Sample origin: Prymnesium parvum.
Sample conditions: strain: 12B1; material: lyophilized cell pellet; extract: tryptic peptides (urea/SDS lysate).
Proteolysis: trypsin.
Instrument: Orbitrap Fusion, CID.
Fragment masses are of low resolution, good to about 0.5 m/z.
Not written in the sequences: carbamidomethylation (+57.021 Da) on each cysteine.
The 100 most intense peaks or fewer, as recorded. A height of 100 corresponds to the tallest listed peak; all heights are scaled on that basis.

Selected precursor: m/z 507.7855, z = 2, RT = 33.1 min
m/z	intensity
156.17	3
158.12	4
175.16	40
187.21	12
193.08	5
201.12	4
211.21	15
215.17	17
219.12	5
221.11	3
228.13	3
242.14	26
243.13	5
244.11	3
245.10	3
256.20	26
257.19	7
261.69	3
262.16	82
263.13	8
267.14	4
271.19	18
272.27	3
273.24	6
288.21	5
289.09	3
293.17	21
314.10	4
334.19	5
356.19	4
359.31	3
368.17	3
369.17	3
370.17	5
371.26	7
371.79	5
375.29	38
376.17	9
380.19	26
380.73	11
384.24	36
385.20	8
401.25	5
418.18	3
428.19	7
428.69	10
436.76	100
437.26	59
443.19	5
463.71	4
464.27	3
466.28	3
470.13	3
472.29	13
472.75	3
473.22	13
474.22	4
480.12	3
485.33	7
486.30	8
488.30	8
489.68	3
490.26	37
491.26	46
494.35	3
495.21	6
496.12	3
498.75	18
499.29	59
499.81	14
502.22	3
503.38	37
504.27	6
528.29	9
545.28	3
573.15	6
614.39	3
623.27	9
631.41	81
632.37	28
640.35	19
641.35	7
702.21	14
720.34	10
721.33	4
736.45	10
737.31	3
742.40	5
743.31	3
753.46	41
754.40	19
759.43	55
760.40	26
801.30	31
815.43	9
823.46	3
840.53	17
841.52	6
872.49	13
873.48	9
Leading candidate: AALQQQLSR - 0.99
Modified residues: none
Backbone bonds with an ion: 8 of 8
Protein's organism: Prymnesium parvum
Order taken from the database: none
Ion assignments: y1-NH3 at 158.12 | y1 at 175.16 | a3 at 228.13 | b3 at 256.20 | y2 at 262.16 | y3 at 375.29 | y3 13C at 376.17 | y6²⁺ at 380.19 | b4 at 384.24 | b4 13C at 385.20 | y7²⁺ at 436.76 | y8²⁺ at 472.29 | y4-H2O at 485.33 | y4-NH3 at 486.30 | b5-H2O at 494.35 | precursor-H2O²⁺ at 498.75 | y4 at 503.38 | y4 13C at 504.27 | y5-NH3 at 614.39 | b6-NH3 at 623.27 | y5 at 631.41 | y5 13C at 632.37 | b6 at 640.35 | b6 13C at 641.35 | b7-NH3 at 736.45 | b7-NH3 13C at 737.31 | y6-NH3 at 742.40 | b7 at 753.46 | b7 13C at 754.40 | y6 at 759.43 | y6 13C at 760.40 | b8-NH3 at 823.46 | b8 at 840.53 | b8 13C at 841.52 | y7 at 872.49 | y7 13C at 873.48